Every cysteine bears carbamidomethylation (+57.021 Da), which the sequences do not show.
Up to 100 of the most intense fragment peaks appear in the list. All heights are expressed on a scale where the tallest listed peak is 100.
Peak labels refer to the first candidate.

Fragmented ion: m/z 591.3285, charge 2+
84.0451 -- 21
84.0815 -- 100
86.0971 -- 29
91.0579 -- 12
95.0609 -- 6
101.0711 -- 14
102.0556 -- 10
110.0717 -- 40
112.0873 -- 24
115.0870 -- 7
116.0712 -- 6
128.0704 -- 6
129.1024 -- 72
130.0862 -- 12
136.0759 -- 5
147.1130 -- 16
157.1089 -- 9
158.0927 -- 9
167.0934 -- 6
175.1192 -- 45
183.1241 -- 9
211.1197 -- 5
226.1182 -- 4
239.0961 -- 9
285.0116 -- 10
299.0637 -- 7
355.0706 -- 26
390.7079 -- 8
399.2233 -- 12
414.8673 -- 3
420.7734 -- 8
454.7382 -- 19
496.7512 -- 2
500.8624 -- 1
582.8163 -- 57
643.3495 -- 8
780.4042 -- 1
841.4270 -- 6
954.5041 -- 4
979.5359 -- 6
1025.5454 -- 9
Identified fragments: {"immonium Q-NH3": 84.0451, "immonium L/I": 86.0971, "immonium Q": 101.0711, "immonium H": 110.0717, "immonium R-NH3": 112.0873, "y_1-H2O": 157.1089, "y_1-NH3": 158.0927, "y_1": 175.1192, "b_2-NH3": 211.1197, "b_7++": 390.7079, "b_8++": 454.7382, "parent-NH3++": 582.8163, "b_6": 643.3495, "b_7": 780.4042, "y_7": 841.4270, "y_8": 954.5041, "y_9": 1025.5454}
Call: RALSSQHQVR
Estimated probability: 99%
PTMs: none
Theoretical neutral mass: 1180.6425 Da
Precursor mass error: -0.0 ppm
Matched intensity: 47%
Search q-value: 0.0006
Order taken from the database: S4-Q6

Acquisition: The sample under study is from Arabidopsis thaliana. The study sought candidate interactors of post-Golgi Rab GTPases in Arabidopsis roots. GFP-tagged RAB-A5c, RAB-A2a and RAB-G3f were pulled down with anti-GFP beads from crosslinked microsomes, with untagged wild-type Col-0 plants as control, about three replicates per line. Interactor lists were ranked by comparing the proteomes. Sample details: strain: Col-0; material: roots; treatment: naphthyl acetic acid; dose: 5 µM; time: 3 days after treatment (17 days growth); medium: 0.3x Murashige and Skoog, 1% sucrose, liquid; extract: anti-GFP co-immunoprecipitation of crosslinked microsomes. The digest was prepared with trypsin. Spectra were acquired on Q Exactive.